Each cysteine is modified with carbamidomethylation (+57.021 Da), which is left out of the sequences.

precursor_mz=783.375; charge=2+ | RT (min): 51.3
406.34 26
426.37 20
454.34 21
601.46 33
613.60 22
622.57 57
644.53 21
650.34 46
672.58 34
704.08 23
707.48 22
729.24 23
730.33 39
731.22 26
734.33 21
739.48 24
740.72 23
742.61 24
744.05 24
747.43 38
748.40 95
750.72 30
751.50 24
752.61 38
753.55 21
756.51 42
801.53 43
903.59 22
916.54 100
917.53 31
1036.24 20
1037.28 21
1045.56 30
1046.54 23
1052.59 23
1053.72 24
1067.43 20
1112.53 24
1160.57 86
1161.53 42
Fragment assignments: 406.34 -> y4, 650.34 -> y6 +ED, 1112.53 -> y10, 454.34 -> b4, 601.46 -> b5 +F, 672.58 -> b6 +A, 801.53 -> b7 +E, 916.54 -> b8 +D, 1045.56 -> b9 +E, 1160.57 -> b10 +D, 426.37 -> a4, 644.53 -> a6, 917.53 -> b8 iso1, 1046.54 -> b9 iso1, 1161.53 -> b10 iso1
What it could be: {"[Formyl]-RIGVFAEDEDTTGK": "toss-up"}
Measured neutral mass: 1564.735 Da

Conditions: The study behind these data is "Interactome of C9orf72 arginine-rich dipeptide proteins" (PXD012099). Organism of origin: Drosophila melanogaster. Recorded for this sample: material: brain (adult neurons); genotype: elavGS-driven polyPR (90-100 repeats) with GSTAP tag; treatment: bait: polyPR; extract: tandem affinity purification (GSTAP). For digestion, trypsin was used. Peptides were fragmented with CID and the spectra were recorded on LTQ Orbitrap Velos. Fragments were measured at unit resolution, so match them within 0.5 m/z.